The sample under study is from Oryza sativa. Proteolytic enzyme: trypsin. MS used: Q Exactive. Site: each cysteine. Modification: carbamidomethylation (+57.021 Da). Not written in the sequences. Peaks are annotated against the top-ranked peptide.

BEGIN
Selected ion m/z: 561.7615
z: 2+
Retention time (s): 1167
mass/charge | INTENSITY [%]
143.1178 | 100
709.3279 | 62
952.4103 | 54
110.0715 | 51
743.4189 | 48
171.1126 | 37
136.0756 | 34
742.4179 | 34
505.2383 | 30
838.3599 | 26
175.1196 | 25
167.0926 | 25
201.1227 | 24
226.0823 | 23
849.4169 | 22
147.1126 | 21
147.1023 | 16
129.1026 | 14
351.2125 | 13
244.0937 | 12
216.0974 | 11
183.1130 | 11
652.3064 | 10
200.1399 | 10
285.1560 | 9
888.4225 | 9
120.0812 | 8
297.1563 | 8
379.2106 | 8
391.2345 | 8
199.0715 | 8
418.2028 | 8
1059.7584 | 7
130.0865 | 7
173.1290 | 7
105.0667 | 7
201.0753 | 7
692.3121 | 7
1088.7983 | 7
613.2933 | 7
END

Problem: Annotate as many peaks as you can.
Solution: 175.1196 -> y1, 418.2028 -> y4, 505.2383 -> y5, 652.3064 -> y6, 709.3279 -> y7, 838.3599 -> y8, 952.4103 -> y9, 171.1126 -> b2, 285.1560 -> b3, 692.3121 -> y7-NH3, 143.1178 -> a2, 216.0974 -> int NE-CO, 226.0823 -> int NE-H2O, 244.0937 -> int NE, 120.0812 -> imm F

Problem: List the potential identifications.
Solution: AVNEGFSGGER
Confidence in the match: very high, 99%
Alternative assignments: none in contention